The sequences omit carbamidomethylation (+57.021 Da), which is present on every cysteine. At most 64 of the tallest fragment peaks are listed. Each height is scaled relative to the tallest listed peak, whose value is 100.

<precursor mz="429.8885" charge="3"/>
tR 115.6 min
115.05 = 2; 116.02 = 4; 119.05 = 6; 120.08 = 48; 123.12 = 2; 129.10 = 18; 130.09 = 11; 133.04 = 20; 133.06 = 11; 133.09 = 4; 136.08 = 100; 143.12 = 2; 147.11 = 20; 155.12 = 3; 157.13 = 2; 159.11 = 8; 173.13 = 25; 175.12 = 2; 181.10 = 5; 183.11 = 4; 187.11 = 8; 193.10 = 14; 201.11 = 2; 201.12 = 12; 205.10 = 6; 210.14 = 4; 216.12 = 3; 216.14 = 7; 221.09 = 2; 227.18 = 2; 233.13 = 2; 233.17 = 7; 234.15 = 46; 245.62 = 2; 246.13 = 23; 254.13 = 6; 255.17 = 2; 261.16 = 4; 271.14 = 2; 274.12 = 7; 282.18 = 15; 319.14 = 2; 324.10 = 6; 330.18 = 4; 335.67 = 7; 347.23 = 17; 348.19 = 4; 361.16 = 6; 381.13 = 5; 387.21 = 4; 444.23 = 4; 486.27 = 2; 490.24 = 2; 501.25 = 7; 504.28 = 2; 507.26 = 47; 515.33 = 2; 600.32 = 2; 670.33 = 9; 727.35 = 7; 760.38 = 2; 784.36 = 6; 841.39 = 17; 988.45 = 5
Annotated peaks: int GG (115.05); imm F (120.08); y(1)-H2O (129.10); y(1)-NH3 (130.09); imm C(cam) (133.04); imm Y (136.08); y(1) (147.11); a(2) (159.11); int SL-CO (173.13); int SL-H2O (183.11); b(2) (187.11); int GY-CO (193.10); int SL (201.12); int FG (205.10); y(2)-H2O (216.14); int GY (221.09); int LF-CO (233.17); y(2) (234.15); y(4)-NH3²⁺ (245.62); int CI-CO (246.13); y(4)²⁺ (254.13); int LF (261.16); int CI (274.12); b(3)-H2O (282.18); int FGGG (319.14); int YC (324.10); int SLF-H2O (330.18); y(5)²⁺ (335.67); y(3) (347.23); int SLF (348.19); int CIS (361.16); int GYC (381.13); b(5)-H2O (486.27); y(4)-NH3 (490.24); b(5) (504.28); y(4) (507.26); b(7)-H2O (600.32); y(5) (670.33); y(6) (727.35); y(7) (784.36); y(8) (841.39); y(9) (988.45)
Best hit: VSLFGGGYCISK
Est. probability: 0.99
Other candidates: -
Modifications: only the fixed ones
Calculated monoisotopic mass: 1286.6329 Da
Precursor error: +8.3 ppm
Neutral mass: 1286.644 Da
Order taken from the database: V1-S2

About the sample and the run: In terms of species, the sample is from Homo sapiens. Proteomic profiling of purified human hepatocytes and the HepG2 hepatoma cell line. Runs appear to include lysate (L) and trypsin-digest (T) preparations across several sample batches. The sample: method: Q Exactive, LC-MS/MS. The digest was prepared with trypsin. Fragmentation was carried out by HCD.